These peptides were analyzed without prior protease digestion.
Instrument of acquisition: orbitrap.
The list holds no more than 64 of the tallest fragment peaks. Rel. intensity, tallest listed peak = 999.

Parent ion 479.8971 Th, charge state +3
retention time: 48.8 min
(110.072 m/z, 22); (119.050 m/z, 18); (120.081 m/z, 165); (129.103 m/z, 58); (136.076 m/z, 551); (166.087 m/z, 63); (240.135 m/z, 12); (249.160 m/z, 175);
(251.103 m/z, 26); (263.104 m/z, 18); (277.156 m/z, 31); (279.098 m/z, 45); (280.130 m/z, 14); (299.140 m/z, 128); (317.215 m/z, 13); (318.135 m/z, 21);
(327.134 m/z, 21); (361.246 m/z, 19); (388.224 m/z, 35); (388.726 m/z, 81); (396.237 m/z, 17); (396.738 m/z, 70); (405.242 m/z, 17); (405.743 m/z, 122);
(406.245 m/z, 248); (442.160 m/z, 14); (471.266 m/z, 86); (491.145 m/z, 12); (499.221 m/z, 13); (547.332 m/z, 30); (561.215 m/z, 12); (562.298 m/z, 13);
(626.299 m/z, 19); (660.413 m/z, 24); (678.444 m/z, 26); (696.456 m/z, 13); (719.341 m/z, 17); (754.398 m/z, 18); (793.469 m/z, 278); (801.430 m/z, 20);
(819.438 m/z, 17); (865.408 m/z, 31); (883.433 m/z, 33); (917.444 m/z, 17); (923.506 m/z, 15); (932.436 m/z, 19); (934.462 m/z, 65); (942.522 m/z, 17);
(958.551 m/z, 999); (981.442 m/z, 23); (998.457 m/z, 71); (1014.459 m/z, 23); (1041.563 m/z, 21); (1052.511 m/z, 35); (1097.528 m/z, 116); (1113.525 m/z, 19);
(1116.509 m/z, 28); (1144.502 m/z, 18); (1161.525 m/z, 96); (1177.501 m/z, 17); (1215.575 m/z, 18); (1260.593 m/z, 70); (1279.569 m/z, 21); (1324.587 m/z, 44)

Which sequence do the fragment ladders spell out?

A precursor at m/z 479.8971 with charge 3+ means a neutral mass of 1436.669 Da.

Take water plus a proton (19.018) as the start and read the y series from the C-terminus:
y1 166.087: +147.069 = F
y2 280.130: +114.043 = N
y? 626.299: +346.169 = unidentified residues
y? 754.398: +128.099 = K
y? 883.433: +129.035 = E
y? 998.457: +115.024 = D
y? 1161.525: +163.068 = Y
y? 1324.587: +163.062 = Y
Remaining mass between the last y ion and MH+: 113.09 = L/I

Reading, N- to C-terminus: LYYDEK<gap 346.169>NF (unresolved stretches are given as masses). Mass does not tell L from I, so L stands for either.

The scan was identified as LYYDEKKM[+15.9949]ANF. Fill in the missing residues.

KM[+15.9949]A accounts for the 346.169 gap (calc. 346.167).
Its calculated mass is 1436.665 Da, and the precursor gives 1436.669.

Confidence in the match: 0.99
Marked peaks:
immonium F 120.08
immonium Y 136.08
y1 166.09
a2 249.16
y2-NH3 263.10
b2 277.16
y2 280.13
YYD internal 442.16
y5-CH4SO 562.30
y5 626.30
precursor(2+) 719.34
y6 754.40
y7-CH4SO 819.44
y7 883.43
y8-CH4SO 934.46
y8-NH3 981.44
y8 998.46
y9-CH4SO 1097.53
y9-NH3 1144.50
y9 1161.53
y10-CH4SO 1260.59
y10 1324.59